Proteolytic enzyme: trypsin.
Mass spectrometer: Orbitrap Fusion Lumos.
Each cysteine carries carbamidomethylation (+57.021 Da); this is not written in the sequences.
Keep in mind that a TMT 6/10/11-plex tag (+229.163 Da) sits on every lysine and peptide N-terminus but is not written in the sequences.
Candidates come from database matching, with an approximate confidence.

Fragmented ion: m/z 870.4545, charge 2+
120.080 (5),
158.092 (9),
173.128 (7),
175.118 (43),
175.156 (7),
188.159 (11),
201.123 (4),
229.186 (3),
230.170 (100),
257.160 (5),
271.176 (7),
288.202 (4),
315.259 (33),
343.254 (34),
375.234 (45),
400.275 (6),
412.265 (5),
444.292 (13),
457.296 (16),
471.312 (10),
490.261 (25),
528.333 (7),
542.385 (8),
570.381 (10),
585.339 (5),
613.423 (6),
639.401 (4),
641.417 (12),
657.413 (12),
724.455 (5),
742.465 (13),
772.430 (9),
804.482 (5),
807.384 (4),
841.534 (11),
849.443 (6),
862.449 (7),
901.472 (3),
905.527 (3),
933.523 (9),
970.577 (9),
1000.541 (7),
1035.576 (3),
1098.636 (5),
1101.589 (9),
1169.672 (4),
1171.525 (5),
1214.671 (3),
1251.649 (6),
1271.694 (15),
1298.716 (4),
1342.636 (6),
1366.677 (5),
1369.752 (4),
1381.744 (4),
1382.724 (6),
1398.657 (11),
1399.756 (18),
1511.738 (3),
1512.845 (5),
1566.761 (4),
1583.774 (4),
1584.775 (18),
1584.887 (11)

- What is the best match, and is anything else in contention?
  IGGLSFETTDDSLR
Probability: 99%
Lower-ranked matches: none in contention

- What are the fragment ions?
  120.080 imm. F | 158.092 y1-NH3 | 175.118 y1 | 230.170 tag ion | 271.176 y2-NH3 | 288.202 y2 | 315.259 a1 | 343.254 b1 | 375.234 y3 | 400.275 b2 | 457.296 b3 | 490.261 y4 | 542.385 a4 | 570.381 b4 | 639.401 b5-H2O | 657.413 b5 | 804.482 b6 | 807.384 y7 | 905.527 a7 | 933.523 b7

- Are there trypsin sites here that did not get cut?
  No missed sites.

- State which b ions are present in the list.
  b1, b2, b3, b4, b5, b6 and b7.